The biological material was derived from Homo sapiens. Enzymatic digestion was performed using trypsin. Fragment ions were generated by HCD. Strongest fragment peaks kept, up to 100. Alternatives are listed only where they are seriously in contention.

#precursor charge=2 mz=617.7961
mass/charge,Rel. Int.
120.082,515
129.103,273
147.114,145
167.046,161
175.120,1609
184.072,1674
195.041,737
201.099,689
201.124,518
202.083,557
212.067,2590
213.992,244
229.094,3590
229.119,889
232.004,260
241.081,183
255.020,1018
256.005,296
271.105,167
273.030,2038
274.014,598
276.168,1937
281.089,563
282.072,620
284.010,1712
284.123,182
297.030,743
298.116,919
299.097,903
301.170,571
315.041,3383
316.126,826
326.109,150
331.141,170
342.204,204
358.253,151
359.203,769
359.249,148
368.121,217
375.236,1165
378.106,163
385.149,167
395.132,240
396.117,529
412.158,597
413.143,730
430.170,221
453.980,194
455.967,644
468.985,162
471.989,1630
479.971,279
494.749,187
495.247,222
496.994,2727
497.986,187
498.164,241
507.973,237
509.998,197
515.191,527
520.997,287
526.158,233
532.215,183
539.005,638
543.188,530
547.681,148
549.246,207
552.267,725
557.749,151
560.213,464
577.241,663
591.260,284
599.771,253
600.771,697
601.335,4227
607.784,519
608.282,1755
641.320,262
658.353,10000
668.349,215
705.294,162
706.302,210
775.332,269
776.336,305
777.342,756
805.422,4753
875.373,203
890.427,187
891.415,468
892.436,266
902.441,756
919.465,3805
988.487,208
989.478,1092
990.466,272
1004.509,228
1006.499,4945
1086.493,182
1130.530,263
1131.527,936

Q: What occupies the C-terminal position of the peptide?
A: R, that is, arginine.

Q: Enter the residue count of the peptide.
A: 11 amino acid residues.

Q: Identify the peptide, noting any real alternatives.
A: NNSNFGPEVTR
Confidence: confident, 99%

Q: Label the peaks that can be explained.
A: 175.120 is y1, 276.168 is y2, 375.236 is y3, 601.335 is y5, 301.170 is y5 2+, 658.353 is y6, 805.422 is y7, 919.465 is y8, 1006.499 is y9, 229.094 is b2, 316.126 is b3, 430.170 is b4, 577.241 is b5, 902.441 is y8-NH3, 988.487 is y9-H2O, 989.478 is y9-NH3, 494.749 is y9-H2O 2+, 552.267 is y10-NH3 2+, 212.067 is b2-NH3, 298.116 is b3-H2O, 299.097 is b3-NH3, 412.158 is b4-H2O, 413.143 is b4-NH3, 560.213 is b5-NH3, 201.099 is a2, 549.246 is a5, 184.072 is internal-NS-H2O, 201.124 is internal-VT, 202.083 is internal-NS, 229.119 is internal-EV, 284.123 is internal-GPE, 120.082 is imm(F), 495.247 is y9-H2O 2+ isotope

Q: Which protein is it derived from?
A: DEP domain-containing protein 1A (DEPDC1, Q5TB30), residues 59 to 69.

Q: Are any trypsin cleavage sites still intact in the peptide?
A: Zero missed sites.